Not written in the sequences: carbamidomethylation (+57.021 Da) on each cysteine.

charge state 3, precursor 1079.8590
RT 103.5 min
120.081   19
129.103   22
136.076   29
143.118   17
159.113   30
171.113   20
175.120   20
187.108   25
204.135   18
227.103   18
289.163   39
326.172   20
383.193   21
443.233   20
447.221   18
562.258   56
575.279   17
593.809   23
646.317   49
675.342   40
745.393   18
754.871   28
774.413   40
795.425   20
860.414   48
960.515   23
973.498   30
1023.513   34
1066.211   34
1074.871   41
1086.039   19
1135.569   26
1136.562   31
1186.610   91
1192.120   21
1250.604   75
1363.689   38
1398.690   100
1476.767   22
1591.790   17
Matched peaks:
mz,ion
175.120,y1 +R
289.163,y3 +GG
562.258,y6 +GTD
675.342,y7 +L
774.413,y8 +V
960.515,y10 +SV
1186.610,y12 +PE
593.809,y12++
1398.690,y14 +PD
187.108,b2 +SV
754.871,y15-H2O++
159.113,a2
143.118,internal LG-CO
171.113,internal LG
227.103,internal PE
120.081,F immonium
136.076,Y immonium
Best match: SVFDSLNLEEIYNSVQPDPESVVLGTDGGR as its M+1 isotope
P(correct): 90%
Other candidates: n/a
Mods: none; Monoisotopic mass: 3235.5521 Da; From protein: SEC23-interacting protein (SEC23IP, Q9Y6Y8); Protein positions: 289-318; Neutral mass: 3236.555 Da (M+1 peak)

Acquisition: Sample from Homo sapiens. The technique used to fragment the peptides was HCD.